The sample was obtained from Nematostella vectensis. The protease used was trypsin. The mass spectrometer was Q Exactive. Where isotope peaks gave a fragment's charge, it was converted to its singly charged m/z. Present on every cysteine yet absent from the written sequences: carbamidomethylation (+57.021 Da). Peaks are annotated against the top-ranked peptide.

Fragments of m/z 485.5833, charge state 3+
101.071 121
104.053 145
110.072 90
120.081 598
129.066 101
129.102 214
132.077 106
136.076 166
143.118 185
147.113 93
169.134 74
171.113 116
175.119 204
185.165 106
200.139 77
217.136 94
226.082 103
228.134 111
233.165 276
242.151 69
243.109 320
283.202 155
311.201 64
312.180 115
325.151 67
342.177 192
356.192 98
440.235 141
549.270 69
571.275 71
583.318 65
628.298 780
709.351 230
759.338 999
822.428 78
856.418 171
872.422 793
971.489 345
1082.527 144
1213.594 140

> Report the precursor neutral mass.
1453.728 Da, calculated as (m/z − 1.00728) × 3.

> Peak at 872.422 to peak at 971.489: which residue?
Gap of 99.067 observed, consistent with residue mass 99.068 for valine (V).

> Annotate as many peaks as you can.
y6 at 759.338, y7 at 872.422, y5 at 628.298, y8 at 971.489, internal NQ at 243.109, y1 at 175.119, internal NQV at 342.177, internal GL-CO at 143.118, immonium M at 104.053, y9-NH3 at 1082.527, y3 at 440.235, y10 at 1213.594, a2 at 101.071, internal GL at 171.113, y2 at 312.180, internal LN at 228.134, b2 at 129.066, b4 at 356.192, immonium H at 110.072, internal LN-CO at 200.139, y4 at 571.275, b3 at 242.151, b6 at 583.318

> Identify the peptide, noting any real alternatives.
AGLNQVIMGMQHR, secure

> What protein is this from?
Dehydrogenase E1 component domain-containing protein (NEMVEDRAFT_v1g145936, A7T4U0), residues 108 to 120.

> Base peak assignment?
m/z 759.338: y6, the last 6 residues (MGMQHR), charge 1+.